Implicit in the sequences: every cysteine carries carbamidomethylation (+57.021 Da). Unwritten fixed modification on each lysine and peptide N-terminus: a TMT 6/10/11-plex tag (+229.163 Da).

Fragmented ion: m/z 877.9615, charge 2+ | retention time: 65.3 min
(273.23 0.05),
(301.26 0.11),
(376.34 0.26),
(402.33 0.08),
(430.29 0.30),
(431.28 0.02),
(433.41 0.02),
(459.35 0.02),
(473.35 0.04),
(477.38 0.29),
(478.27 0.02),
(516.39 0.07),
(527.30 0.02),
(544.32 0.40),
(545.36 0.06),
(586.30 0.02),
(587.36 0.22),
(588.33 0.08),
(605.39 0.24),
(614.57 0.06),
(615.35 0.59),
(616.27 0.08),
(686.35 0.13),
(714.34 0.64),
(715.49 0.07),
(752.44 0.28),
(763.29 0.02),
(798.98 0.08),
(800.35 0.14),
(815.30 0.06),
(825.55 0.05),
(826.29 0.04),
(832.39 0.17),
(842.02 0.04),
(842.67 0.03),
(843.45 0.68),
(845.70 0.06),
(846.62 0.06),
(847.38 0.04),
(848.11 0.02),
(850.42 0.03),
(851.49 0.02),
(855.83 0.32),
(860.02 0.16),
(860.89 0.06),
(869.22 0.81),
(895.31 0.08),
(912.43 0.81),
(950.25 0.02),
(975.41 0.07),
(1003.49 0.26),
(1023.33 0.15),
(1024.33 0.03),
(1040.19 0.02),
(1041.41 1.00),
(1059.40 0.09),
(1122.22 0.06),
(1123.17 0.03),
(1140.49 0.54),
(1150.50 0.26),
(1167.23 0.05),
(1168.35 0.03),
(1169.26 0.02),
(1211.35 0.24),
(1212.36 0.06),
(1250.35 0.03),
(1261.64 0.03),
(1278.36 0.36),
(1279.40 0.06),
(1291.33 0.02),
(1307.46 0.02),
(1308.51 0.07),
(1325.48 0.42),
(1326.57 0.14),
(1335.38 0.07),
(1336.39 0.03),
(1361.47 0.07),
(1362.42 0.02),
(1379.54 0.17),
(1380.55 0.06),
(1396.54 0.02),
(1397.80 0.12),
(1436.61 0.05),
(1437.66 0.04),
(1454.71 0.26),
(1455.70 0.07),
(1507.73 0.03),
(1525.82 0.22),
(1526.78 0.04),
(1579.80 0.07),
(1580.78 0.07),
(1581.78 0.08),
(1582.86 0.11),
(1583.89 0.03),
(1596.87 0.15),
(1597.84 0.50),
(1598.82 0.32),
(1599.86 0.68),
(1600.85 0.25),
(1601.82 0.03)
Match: AENAVECFQTK
ID confidence: 99%
Not ruled out: n/a
Mods: only the fixed ones | Molecular formula: C70[13C]8H125N17[15N]2O24S | Precursor mass error: +0.6 ppm | Explained intensity: 61% | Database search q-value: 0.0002 | Protein: Alpha-fetoprotein (AFP, P02771) | Protein positions: 195-205 | Species: Homo sapiens
Identified fragments:
376.34 y1 +K
477.38 y2 +T
605.39 y3 +Q
752.44 y4 +F
912.43 y5 +C
1041.41 y6 +E
1140.49 y7 +V
1325.48 y9 +NA
1454.71 y10 +E
301.26 b1 +A
430.29 b2 +E
544.32 b3 +N
615.35 b4 +A
714.34 b5 +V
843.45 b6 +E
1003.49 b7 +C
1150.50 b8 +F
1379.54 b10 +QT
459.35 y2-H2O
1436.61 y10-H2O
527.30 b3-NH3
1261.64 b9-NH3
273.23 a1
402.33 a2
516.39 a3
686.35 a5
587.36 a4 or y3-H2O
869.22 p-H2O^2
431.28 b2 M+1
478.27 y2 M+1
545.36 b3 M+1
616.27 b4 M+1
715.49 b5 M+1
1326.57 y9 M+1
1380.55 b10 M+1
1455.70 y10 M+1

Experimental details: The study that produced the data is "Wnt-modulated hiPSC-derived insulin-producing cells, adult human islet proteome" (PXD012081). The sample under study is from Homo sapiens. Sample details: run type: fraction series; material: hiPSC-derived pancreatic endocrine cells and adult pancreatic islets (mixed in TMT pool); extract: basic pH reversed-phase peptide fraction. Proteolytic enzyme: trypsin. These are CID spectra acquired on Orbitrap Fusion. Expect fragment mass errors of up to 0.5 m/z.